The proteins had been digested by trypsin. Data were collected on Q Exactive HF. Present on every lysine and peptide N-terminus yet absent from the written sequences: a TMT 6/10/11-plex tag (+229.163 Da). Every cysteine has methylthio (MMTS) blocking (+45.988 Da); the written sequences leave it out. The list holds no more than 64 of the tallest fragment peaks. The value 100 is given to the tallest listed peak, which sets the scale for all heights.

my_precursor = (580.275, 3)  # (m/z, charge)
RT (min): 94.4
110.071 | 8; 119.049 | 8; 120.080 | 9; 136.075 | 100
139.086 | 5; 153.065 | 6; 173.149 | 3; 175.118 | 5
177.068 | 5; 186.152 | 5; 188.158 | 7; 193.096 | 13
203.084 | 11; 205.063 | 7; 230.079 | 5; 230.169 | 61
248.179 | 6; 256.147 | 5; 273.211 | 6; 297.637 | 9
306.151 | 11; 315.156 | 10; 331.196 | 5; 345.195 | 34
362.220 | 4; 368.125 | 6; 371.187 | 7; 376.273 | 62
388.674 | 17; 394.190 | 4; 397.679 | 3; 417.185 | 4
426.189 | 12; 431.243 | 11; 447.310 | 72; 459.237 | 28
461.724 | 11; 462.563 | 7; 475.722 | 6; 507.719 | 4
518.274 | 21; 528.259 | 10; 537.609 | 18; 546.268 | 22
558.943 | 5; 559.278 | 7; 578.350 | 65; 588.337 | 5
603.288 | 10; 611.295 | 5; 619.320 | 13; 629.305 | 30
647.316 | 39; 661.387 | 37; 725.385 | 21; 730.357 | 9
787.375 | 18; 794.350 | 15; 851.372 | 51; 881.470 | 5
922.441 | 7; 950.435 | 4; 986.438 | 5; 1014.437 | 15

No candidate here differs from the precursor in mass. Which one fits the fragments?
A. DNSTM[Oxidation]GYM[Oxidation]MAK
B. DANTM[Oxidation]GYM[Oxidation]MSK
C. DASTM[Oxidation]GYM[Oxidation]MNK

A = DNSTM[Oxidation]GYM[Oxidation]MAK. b and y ions matched in the spectrum: 11 for A, 2 for B and 2 for C.

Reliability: highly likely, 95%
Identified fragments: 136.08: immonium Y | 177.07: int. M[Oxidation]G-CO | 203.08: int. MA | 205.06: int. M[Oxidation]G | 230.17: cleaved tag | 345.20: b1+ | 368.13: int. M[Oxidation]GY | 376.27: y1+ | 431.24: a2+ | 447.31: y2+ | 459.24: b2+ | 518.27: a3+ | 528.26: b3-H2O+ | 546.27: b3+ | 558.94: prec-CH4SO+++ | 559.28: prec-CH4SO+++ M+1 | 578.35: y3+ | 619.32: a4+ | 629.31: b4-H2O+ | 647.32: b4+ | 661.39: y4-CH4SO+ | 725.39: y4+ | 730.36: b5-CH4SO+ | 787.38: b6-CH4SO+ | 794.35: b5+ | 851.37: b6+ | 881.47: y6-CH4SO+ | 950.44: b7-CH4SO+ | 986.44: a7+ | 1014.44: b7+